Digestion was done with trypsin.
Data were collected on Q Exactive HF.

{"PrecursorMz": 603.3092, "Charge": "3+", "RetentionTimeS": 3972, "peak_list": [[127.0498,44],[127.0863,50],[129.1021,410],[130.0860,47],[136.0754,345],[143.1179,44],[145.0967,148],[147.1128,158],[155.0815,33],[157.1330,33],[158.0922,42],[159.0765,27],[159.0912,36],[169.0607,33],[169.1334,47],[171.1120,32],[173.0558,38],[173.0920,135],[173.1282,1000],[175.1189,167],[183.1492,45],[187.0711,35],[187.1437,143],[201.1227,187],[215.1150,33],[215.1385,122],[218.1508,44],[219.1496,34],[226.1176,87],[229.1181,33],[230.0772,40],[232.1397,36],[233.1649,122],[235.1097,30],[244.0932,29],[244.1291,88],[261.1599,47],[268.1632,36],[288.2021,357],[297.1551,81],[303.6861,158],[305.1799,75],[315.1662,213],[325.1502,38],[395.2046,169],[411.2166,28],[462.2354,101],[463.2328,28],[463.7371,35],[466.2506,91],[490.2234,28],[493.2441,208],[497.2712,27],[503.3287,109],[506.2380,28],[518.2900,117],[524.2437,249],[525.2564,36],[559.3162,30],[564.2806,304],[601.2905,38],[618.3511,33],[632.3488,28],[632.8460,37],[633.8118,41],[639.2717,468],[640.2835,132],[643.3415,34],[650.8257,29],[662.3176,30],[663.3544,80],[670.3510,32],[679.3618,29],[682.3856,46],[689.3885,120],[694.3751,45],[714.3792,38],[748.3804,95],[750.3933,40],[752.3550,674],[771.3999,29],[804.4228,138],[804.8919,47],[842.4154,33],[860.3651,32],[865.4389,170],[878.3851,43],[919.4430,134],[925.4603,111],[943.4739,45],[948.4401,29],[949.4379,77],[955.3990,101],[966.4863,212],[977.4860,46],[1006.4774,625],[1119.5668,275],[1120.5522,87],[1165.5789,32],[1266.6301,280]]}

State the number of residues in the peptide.
It has 17 residues.

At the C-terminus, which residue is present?
Lysine (K).

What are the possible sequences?
SLGNGIFLSDDADTVRK
Confidence: very strong

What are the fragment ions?
147.1128 is y1 | 503.3287 is y4 | 618.3511 is y5 | 689.3885 is y6 | 804.4228 is y7 | 919.4430 is y8 | 1006.4774 is y9 | 1119.5668 is y10 | 1266.6301 is y11 | 633.8118 is y11^2 | 201.1227 is b2 | 129.1021 is y1-H2O | 130.0860 is y1-NH3 | 525.2564 is b6-NH3 | 173.1282 is a2

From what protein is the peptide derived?
Tryptophan--tRNA ligase (trpS, Q8DRR1), residues 206 to 222.

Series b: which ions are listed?
b2.

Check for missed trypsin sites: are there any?
1, on the C-terminal side of R16.